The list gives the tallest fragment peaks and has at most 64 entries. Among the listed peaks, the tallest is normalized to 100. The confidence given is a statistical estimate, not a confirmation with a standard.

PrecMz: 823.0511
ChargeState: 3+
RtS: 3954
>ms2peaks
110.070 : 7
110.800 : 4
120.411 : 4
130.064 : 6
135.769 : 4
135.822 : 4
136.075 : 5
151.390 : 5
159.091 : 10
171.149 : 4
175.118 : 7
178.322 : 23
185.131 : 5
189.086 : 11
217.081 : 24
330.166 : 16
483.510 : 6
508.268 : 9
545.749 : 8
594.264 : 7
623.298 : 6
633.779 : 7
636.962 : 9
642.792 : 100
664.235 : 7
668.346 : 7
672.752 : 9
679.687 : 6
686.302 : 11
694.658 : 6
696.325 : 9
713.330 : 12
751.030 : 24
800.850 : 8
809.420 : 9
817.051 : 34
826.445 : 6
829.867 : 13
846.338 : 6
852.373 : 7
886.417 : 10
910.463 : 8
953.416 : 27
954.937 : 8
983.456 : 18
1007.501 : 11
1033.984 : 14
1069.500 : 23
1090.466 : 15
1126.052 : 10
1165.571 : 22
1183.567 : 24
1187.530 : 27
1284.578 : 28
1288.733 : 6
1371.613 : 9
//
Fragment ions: y10^2 642.792, p-18^3 817.051, y10 1284.578, y9 1187.530, y7 953.416, b2 217.081, b11 1183.567, y19^3 751.030, y18^2 1069.500, b11-18 1165.571, y16^2 983.456, b3 330.166, y8 1090.466, y17^2 1033.984, y13^2 829.867, y18^3 713.330, y11^2 686.302, a2 189.086, y19^2 1126.052, y14^2 886.417, Imm-W 159.091, b7 696.325, y3 508.268, y11 1371.613, b8 809.420, y15^2 954.937, b9 910.463, y8^2 545.749, y10-18^2 633.779, y1 175.118, Imm-H 110.070, y6 852.373, y9^2 594.264, y4 623.298
Top candidate: SELATGHLTWSPPHTNDDFWR, confident
Formula: C111H155N31O34
Calculated mass: 2466.1353 Da
Error: -1.5 ppm
Share of listed intensity explained: 79%
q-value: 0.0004
Observed mass: 2466.131 Da
Residues whose order the peaks leave open: S1-E2, N16-D17, F19-W20

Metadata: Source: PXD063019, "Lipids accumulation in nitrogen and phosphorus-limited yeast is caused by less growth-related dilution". Species in the dataset: Yarrowia lipolytica and Rhodotorula toruloides. Sample conditions: strain: IFO0880; material: cells; method: label-free data-dependent acquisition, Orbitrap Fusion Lumos. The digesting enzyme was trypsin. The peptide ions were fragmented by HCD.